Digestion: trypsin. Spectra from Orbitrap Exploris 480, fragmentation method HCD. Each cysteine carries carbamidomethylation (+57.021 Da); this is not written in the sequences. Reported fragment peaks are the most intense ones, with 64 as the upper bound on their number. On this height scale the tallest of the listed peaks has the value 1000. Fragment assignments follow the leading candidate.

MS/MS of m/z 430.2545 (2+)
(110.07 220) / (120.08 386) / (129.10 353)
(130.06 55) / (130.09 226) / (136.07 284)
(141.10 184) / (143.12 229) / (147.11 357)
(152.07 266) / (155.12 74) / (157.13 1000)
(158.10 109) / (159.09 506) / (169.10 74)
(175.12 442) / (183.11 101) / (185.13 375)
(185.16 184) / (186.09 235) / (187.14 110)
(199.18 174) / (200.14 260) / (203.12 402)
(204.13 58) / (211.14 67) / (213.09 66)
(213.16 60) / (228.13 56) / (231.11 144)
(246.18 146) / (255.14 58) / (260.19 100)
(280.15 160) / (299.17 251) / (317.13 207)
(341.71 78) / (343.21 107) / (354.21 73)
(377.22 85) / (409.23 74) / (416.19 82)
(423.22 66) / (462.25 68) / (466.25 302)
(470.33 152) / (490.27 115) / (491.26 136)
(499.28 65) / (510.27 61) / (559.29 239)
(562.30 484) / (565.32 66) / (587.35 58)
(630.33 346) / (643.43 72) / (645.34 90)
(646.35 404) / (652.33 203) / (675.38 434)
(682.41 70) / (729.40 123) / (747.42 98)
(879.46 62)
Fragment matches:
- y1 +K, 147.11
- y2 +V, 246.18
- y3 +M, 377.22
- y4 +N, 491.26
- y5 +A, 562.30
- y6 +I, 675.38
- b2 +AL, 185.13
- y1-H2O, 129.10
- y1-NH3, 130.09
- a2, 157.13
- internal IAN, 299.17
- internal ANM, 317.13
- internal ANMV, 416.19
Assignment: ALIANMVK
Conf.: 0.99
Modified residues: none
Chemical formula: C38H70N10O10S
Theoretical neutral mass: 858.4997 Da
Error: -6.1 ppm
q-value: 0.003
Order taken from the database: A1-L2